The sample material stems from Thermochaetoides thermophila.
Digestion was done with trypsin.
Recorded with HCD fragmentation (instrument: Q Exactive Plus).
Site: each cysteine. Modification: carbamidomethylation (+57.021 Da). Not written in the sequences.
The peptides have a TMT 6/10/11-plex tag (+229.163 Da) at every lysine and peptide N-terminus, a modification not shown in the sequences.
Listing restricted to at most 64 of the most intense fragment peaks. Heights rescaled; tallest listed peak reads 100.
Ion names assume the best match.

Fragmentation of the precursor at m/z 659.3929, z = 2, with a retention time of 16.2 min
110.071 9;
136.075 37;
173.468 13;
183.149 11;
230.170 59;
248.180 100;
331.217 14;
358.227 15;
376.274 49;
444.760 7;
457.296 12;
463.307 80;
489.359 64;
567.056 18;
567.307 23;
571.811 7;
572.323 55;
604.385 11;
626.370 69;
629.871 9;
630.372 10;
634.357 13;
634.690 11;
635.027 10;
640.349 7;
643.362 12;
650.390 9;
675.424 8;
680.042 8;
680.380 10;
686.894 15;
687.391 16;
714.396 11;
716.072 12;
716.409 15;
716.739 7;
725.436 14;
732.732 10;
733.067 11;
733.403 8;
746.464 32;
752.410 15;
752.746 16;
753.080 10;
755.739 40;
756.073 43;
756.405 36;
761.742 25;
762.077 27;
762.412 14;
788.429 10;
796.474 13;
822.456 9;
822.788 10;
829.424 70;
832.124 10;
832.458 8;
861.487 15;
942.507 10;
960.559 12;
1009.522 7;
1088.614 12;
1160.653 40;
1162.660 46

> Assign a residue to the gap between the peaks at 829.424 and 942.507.
The peaks are 113.083 apart, matching leucine or isoleucine (L/I) with residue mass 113.084.

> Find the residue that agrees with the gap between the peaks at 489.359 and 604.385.
The gap amounts to 115.026; the matching residue is aspartate (D) at residue mass 115.027.

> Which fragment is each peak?
- 376.274: y1 +K
- 489.359: y2 +I
- 604.385: y3 +D
- 675.424: y4 +A
- 746.464: y5 +A
- 861.487: y6 +D
- 960.559: y7 +V
- 358.227: b2 +GA
- 457.296: b3 +V
- 572.323: b4 +D
- 643.362: b5 +A
- 714.396: b6 +A
- 829.424: b7 +D
- 942.507: b8 +I
- 650.390: precursor-H2O^2
- 230.170: cleaved tag

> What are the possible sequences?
{"GAVDAADIK": 0.99}

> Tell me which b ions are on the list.
b2, b3, b4, b5, b6, b7 and b8.

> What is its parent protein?
Ubiquitin ligase activity-like protein (CTHT_0025600, G0S608, Chaetomium thermophilum), residues 864 to 872.

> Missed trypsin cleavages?
No missed cleavages.

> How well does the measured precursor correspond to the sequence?
The expected m/z is 659.3926, making the error +0.5 ppm.